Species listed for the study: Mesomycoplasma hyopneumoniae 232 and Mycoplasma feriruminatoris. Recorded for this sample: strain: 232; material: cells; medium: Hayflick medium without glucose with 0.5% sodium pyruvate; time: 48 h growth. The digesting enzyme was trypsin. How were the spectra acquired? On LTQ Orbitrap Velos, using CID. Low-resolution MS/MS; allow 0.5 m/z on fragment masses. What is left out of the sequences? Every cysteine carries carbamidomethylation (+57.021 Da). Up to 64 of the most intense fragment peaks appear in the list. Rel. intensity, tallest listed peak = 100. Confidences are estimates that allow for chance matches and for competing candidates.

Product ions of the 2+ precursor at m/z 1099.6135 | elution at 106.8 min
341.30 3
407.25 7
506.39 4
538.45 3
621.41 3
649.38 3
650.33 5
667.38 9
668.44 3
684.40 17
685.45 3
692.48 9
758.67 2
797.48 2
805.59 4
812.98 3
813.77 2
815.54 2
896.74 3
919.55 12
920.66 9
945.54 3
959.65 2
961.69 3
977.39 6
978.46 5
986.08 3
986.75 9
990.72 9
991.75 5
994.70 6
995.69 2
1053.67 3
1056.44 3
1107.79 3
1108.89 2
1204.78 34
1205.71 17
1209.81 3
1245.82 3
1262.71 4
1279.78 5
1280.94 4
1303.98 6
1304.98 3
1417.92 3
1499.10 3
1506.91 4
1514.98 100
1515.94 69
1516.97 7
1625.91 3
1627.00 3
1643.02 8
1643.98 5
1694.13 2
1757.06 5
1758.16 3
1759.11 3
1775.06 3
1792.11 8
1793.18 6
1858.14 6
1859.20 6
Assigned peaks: 407.25 [y3], 506.39 [y4], 621.41 [y5], 692.48 [y6], 805.59 [y7], 919.55 [y8], 990.72 [y9], 1204.78 [y11], 1303.98 [y12], 1417.92 [y13], 1514.98 [y14], 1643.02 [y15], 1757.06 [y16], 1858.14 [y17], 341.30 [b3], 684.40 [b6], 994.70 [b9], 1107.79 [b10], 1279.78 [b12], 1506.91 [b14], 1792.11 [b17], 1625.91 [y15-17], 538.45 [b5-18], 667.38 [b6-17], 1262.71 [b12-17], 1775.06 [b17-17], 668.44 [b6-17 M+1], 685.45 [b6 M+1], 920.66 [y8 M+1], 991.75 [y9 M+1], 995.69 [b9 M+1], 1108.89 [b10 M+1], 1205.71 [y11 M+1], 1280.94 [b12 M+1], 1304.98 [y12 M+1], 1515.94 [y14 M+1], 1627.00 [y15-17 M+1], 1643.98 [y15 M+1], 1758.16 [y16 M+1], 1793.18 [b17 M+1], 1859.20 [y17 M+1]
Peptide candidates:
  NIITNQPNVITANIADVFIK, secure
Modified residues: none | Molecular formula: C99H164N26O30 | Error: +0.8 ppm | Explained intensity: 84% | Bond coverage: 15 of 19 | Protein match: Uncharacterized protein (mhp493, Q600G2) | Location: 1629-1648 | Taxon: Mesomycoplasma hyopneumoniae